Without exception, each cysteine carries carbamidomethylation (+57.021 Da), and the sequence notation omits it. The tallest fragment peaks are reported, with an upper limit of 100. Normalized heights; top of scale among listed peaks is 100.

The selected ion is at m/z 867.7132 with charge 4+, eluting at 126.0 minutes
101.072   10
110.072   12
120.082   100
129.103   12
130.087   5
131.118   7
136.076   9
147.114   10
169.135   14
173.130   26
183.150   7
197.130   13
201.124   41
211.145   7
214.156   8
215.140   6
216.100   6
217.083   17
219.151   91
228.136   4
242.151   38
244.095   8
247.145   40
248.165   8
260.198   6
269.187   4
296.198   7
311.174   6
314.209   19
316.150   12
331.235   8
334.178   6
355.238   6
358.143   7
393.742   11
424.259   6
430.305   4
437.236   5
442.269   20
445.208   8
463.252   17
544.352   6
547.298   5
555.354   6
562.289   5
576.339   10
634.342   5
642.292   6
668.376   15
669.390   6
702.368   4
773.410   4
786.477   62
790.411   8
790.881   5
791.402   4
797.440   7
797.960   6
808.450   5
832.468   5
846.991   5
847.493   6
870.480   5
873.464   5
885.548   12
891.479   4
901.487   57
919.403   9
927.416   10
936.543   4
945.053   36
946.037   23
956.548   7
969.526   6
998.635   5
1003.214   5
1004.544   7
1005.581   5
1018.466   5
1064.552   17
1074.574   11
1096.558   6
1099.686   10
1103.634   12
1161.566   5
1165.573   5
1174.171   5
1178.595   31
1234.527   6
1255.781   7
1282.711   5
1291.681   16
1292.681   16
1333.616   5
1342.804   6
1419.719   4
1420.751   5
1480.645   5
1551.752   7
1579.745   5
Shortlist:
* FVSEVAGTNPVNENVPVVGGHSGVTIVPLLSQTK and a sodium ion in place of a proton (+21.982 Da), position not fixed by the fragments (fairly high)
Assignments: Q immonium 101.07, H immonium 110.07, F immonium 120.08, y1-18 129.10, y1-17 130.09, y1 147.11, int PV-28 169.14, int VT-28 173.13, int PL-28 183.15, int PV 197.13, int VT 201.12, int PL 211.15, int TI 215.14, int TN 216.10, int SE 217.08, a2 219.15, int VAG 228.14, b2 247.15, y2 248.17, int VPV 296.20, int NPV 311.17, int VTI 314.21, int VSE 316.15, b3 334.18, y7(2+) 393.74, int LLSQ 442.27, b4-18 445.21, y4 463.25, int PVVGGH 547.30, b5 562.29, y5 576.34, y7 786.48, b8 791.40, y17(2+) 846.99, y17(2+) isotope 847.49, y8 885.55, y19-17(2+) 936.54, y19(2+) 945.05, y29(3+) 969.53, y9 998.64, y32(3+) 1074.57, y10 1099.69, y12 1255.78, y13 1342.80, a15 1551.75, b15 1579.75

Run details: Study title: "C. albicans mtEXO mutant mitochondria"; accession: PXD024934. Taxon: Candida albicans. Conditions of this sample: material: isolated mitochondria; extract: FASP trypsin digest. The proteins were cleaved with trypsin. Peptides were fragmented with HCD and the spectra were recorded on LTQ Orbitrap Elite.